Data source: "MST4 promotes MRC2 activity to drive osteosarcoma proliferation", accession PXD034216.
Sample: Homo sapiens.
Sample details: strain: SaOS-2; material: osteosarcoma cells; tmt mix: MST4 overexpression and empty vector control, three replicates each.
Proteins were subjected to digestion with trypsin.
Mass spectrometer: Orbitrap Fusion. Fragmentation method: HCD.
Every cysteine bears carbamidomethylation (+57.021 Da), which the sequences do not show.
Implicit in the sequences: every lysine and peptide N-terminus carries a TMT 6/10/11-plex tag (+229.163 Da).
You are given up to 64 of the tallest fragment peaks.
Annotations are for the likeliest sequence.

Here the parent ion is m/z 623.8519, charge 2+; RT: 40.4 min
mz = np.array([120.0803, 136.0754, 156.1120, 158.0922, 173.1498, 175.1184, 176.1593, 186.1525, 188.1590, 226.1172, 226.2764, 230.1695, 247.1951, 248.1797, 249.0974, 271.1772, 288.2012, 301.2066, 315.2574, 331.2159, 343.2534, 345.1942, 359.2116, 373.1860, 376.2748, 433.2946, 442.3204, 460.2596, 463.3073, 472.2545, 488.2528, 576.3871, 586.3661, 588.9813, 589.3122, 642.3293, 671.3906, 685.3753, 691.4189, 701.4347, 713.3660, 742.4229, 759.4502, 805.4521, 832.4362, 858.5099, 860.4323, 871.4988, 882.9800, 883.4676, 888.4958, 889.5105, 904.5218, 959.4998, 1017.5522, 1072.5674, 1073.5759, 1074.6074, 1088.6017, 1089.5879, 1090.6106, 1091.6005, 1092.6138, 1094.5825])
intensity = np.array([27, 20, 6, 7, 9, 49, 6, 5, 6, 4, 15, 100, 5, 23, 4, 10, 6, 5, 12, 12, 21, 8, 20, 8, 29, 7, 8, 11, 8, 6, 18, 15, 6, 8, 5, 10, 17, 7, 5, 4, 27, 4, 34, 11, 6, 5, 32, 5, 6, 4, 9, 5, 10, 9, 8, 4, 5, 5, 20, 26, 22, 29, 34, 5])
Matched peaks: 120.08 -> immonium F, 158.09 -> y1-NH3+, 175.12 -> y1+, 226.12 -> int. PGA, 230.17 -> intact tag, 271.18 -> y2-NH3+, 288.20 -> y2+, 331.22 -> a1+, 359.21 -> b1+, 373.19 -> int. PGAF, 460.26 -> a2+, 472.25 -> int. PGAFV, 488.25 -> b2+, 642.33 -> b4+, 713.37 -> b5+, 742.42 -> y7-NH3+, 759.45 -> y7+, 832.44 -> a6+, 860.43 -> b6+, 888.50 -> y8+, 959.50 -> b7+
Best candidate: EEPGAFVIR
Estimated probability: 99%
Theoretical neutral mass: 1245.6920 Da
Explained intensity: 47%
Backbone bonds with an ion: 7 of 8
From protein: Tensin-4 (TNS4, Q8IZW8)
Observed mass: 1245.689 Da
Order taken from the database: P3-G4